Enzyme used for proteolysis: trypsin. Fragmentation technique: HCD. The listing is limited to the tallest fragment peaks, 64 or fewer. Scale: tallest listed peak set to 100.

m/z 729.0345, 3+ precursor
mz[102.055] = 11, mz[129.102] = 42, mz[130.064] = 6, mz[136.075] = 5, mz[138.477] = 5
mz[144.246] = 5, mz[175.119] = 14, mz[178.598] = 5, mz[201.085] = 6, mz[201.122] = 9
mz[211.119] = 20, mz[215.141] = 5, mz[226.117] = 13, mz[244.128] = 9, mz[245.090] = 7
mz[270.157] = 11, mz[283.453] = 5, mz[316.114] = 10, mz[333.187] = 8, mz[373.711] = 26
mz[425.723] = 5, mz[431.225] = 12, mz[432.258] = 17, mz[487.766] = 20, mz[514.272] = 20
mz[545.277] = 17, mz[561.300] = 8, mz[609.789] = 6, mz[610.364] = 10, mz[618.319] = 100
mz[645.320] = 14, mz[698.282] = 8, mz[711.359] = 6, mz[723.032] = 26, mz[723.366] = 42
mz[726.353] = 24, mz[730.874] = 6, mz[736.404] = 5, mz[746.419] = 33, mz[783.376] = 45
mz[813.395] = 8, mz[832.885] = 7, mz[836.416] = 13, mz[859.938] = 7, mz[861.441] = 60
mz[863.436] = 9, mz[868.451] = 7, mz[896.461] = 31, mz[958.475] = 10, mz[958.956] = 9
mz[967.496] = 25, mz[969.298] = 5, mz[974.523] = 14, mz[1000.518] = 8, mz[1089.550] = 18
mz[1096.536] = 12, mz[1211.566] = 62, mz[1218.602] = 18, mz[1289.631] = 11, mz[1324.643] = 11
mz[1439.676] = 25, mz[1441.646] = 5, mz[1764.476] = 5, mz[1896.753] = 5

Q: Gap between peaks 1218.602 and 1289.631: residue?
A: Taking the difference yields 71.029, in agreement with alanine (A), residue mass 71.037.

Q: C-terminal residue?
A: Arginine [R].

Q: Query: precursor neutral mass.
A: (m/z − 1.00728) × 3 = 2184.082 Da.

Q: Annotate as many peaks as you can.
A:
mz,ion
175.119,y1
333.187,y3
432.258,y4
561.300,y5
618.319,y6
746.419,y7
373.711,y7^2
861.441,y8
431.225,y8^2
974.523,y9
487.766,y9^2
1089.550,y10
545.277,y10^2
1218.602,y11
1289.631,y12
645.320,y12^2
836.416,y16^2
958.475,y18^2
270.157,b2
514.272,b4
726.353,b6
783.376,b7
896.461,b8
967.496,b9
1096.536,b10
1211.566,b11
1324.643,b12
1439.676,b13
723.032,precursor-H2O^3
201.085,int(AE)
244.128,int(DK)
316.114,int(AED)
102.055,imm(E)
723.366,precursor-H2O^3 M+1

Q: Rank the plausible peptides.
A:
  [Acetyl]-ARPFPDGLAEDIDKGEVSAR (99%)